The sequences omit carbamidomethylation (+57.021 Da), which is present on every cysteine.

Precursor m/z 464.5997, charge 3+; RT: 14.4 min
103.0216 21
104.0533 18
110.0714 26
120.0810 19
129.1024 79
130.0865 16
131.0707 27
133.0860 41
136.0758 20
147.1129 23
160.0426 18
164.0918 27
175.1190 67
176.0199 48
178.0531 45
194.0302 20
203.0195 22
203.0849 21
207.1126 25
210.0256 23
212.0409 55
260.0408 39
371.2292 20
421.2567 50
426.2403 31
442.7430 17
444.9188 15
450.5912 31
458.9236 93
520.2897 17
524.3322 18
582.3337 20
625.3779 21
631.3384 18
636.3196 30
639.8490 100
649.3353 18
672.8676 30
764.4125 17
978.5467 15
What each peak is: immonium F = 120.0810, immonium Y = 136.0758, y1 = 175.1190, parent-NH3^3+ = 458.9236
Suggested sequence: RRRPPPFFYR
Assignment confidence: low
Measured neutral mass: 1390.777 Da

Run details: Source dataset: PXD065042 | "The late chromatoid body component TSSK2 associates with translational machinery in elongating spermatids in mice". The origin of the sample is Mus musculus. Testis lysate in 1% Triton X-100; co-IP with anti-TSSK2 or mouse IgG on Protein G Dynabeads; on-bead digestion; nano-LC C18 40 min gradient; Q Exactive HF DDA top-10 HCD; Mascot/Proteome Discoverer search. The sample: strain: C57BL/6; material: testis lysate; treatment: anti-TSSK2 immunoprecipitation; extract: co-immunoprecipitation on Protein G beads. Protein digestion was performed with trypsin. Instrument: Q Exactive HF, HCD.